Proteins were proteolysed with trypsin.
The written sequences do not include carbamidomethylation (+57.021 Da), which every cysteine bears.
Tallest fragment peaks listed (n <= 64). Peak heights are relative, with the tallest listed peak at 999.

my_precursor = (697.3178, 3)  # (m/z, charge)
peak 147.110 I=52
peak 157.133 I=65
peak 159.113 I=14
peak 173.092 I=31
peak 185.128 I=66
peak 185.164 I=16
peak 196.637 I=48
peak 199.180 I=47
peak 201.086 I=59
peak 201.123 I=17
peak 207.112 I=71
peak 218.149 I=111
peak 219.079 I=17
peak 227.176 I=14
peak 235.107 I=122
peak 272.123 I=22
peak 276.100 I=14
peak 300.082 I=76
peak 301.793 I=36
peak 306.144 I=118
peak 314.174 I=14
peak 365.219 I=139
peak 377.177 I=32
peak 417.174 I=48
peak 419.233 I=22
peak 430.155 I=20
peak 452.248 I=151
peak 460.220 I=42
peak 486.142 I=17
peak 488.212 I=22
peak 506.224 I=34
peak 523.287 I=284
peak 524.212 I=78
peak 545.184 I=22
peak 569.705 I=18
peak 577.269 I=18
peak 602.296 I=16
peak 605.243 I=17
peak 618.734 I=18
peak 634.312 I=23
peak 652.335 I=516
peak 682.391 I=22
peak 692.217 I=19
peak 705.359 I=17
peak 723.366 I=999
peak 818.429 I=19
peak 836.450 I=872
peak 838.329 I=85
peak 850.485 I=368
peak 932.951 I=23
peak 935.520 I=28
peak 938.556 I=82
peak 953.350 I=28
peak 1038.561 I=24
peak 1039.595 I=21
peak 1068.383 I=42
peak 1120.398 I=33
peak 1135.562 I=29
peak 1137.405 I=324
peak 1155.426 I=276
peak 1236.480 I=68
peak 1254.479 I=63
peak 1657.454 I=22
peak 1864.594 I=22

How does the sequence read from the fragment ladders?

Given a precursor m/z of 697.3178 and a charge of 3+, the neutral mass equals 2088.932 Da.

y ladder, read from the C-terminal end, beginning with water plus a proton (19.018):
y1 147.110: +128.092 = K
y2 218.149: +71.039 = A
y3 365.219: +147.070 = F
y4 452.248: +87.029 = S
y5 523.287: +71.039 = A
y6 652.335: +129.048 = E
y7 723.366: +71.031 = A
y8 836.450: +113.084 = L/I
y9 935.520: +99.070 = V
Whole peptide (MH+) minus the last y ion: 1154.42 = a gap, not read here

b series | from N-terminus | start H+ (1.007):
b2 235.107: +234.100 = possibly A + Y, or F + S, or H + P (order not shown)
b3 306.144: +71.037 = A
b4 377.177: +71.033 = A
b5 524.212: +147.035 = M(+15.99)
b(n) 838.329: +314.117 = a gap, not read here
b(n) 953.350: +115.021 = D
b(n) 1068.383: +115.033 = D
b(n) 1155.426: +87.043 = S
b(n) 1254.479: +99.053 = V

Result: [234.100]AAM[Oxidation][314.117]DDSVLAEASFAK, incomplete where a mass is shown. Mass does not tell L from I, so L stands for either.

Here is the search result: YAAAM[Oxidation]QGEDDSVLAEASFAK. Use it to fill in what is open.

234.100: YA, 234.100 by calculation
314.117: QGE, 314.123 by calculation
The peptide's calculated mass is 2088.931 Da.

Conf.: near certain, 99%
Ions assigned: 147.110 = y1, 218.149 = y2, 365.219 = y3, 452.248 = y4, 523.287 = y5, 652.335 = y6, 723.366 = y7, 836.450 = y8, 935.520 = y9, 235.107 = b2, 306.144 = b3, 377.177 = b4, 524.212 = b5, 838.329 = b8, 953.350 = b9, 1068.383 = b10, 1155.426 = b11, 1254.479 = b12, 201.123 = y2-NH3, 634.312 = y6-H2O, 705.359 = y7-H2O, 818.429 = y8-H2O, 460.220 = b5-CH4SO, 1137.405 = b11-H2O, 1236.480 = b12-H2O, 207.112 = a2, 157.133 = internal LA-CO, 173.092 = internal AE-CO, 185.128 = internal LA, 201.086 = internal AE, 219.079 = internal AM[Oxidation], 272.123 = internal AEA, 276.100 = internal M[Oxidation]Q, 430.155 = internal QGED